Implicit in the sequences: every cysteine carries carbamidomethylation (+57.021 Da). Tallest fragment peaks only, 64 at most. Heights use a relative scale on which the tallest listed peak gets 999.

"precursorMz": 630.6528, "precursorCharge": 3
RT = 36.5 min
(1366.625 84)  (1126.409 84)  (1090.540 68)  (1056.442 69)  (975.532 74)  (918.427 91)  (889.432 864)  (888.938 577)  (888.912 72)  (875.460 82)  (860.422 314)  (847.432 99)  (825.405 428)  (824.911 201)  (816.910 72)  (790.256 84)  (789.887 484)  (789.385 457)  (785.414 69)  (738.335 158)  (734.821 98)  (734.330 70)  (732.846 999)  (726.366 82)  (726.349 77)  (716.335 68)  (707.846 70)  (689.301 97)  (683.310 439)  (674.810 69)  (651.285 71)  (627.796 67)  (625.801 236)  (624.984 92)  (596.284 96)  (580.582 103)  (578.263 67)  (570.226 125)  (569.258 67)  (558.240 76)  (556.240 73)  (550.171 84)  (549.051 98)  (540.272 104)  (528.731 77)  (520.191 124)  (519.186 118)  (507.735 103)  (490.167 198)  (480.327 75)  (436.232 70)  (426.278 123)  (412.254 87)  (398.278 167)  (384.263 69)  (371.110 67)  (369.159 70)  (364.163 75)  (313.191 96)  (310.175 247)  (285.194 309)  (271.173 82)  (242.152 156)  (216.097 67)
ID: not identified

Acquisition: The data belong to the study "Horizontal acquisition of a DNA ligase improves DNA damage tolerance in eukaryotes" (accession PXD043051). The sample is from Adineta vaga. Digestion: trypsin. Analysis was carried out on timsTOF Pro.